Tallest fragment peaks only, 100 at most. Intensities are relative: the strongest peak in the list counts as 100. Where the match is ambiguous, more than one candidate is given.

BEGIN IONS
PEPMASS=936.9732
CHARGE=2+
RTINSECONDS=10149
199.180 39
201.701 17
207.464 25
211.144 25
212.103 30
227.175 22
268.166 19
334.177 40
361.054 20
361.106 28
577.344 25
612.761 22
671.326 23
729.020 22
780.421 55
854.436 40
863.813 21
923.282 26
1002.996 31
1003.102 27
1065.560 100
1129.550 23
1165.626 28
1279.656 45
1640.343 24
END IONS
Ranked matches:
1. LGYLM[+15.9949]DVGLDYLTLDR [90%]
PTMs: oxidation on M5; Order taken from the database: L1-Y3, L4-M5, D6-V7, G8-D10, Y11-R16
Ions assigned: 334.18: b_3, 780.42: y_6, 1065.56: y_9, 1279.66: y_11

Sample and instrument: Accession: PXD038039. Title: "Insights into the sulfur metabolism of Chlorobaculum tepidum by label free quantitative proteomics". The material is from Chlorobaculum tepidum TLS. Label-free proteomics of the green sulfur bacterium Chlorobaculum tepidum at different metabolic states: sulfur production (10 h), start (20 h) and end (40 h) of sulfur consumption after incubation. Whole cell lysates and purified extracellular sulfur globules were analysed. Experimental condition: material: whole cell lysate; time: 40 hours post incubation. The proteins underwent trypsin digestion. Fragmentation | HCD.